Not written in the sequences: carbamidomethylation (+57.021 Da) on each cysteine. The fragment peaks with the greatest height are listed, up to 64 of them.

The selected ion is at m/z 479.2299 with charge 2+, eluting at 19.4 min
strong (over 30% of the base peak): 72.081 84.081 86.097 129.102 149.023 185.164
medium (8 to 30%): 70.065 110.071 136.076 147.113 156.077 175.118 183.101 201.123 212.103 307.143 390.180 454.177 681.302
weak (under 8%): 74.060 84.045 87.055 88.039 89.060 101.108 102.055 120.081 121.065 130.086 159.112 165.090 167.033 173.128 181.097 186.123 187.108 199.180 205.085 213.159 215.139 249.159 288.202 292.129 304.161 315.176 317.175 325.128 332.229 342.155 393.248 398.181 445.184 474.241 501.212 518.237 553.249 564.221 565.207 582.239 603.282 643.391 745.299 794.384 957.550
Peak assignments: 72.081 -> Imm-V, 84.045 -> Imm-Q-NH3, 84.081 -> Imm-K-NH3, 86.097 -> Imm-L/I, 101.108 -> Imm-K, 129.102 -> y1-H2O, 130.086 -> y1-NH3, 136.076 -> Imm-Y, 147.113 -> y1, 185.164 -> a2, 213.159 -> b2, 307.143 -> y2, 390.180 -> y3-CH4SO, 454.177 -> y3, 518.237 -> y4-CH4SO, 565.207 -> y4-NH3, 582.239 -> y4, 681.302 -> y5-CH4SO, 745.299 -> y5, 794.384 -> y6-CH4SO
Peptide candidates: {"VLYQM[+15.9949]CK": "99%"}
Modified residues: oxidation on M5
Mass error: -0.7 ppm
Bond coverage: 5 of 6
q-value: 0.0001
Protein's organism: Schistosoma mansoni
Stretches of unproven order: V1-L2

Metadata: The biological material was derived from Schistosoma mansoni. Sample conditions: material: male head; time: adult, 45 days after mouse infection; sex: male. Proteolysis: trypsin.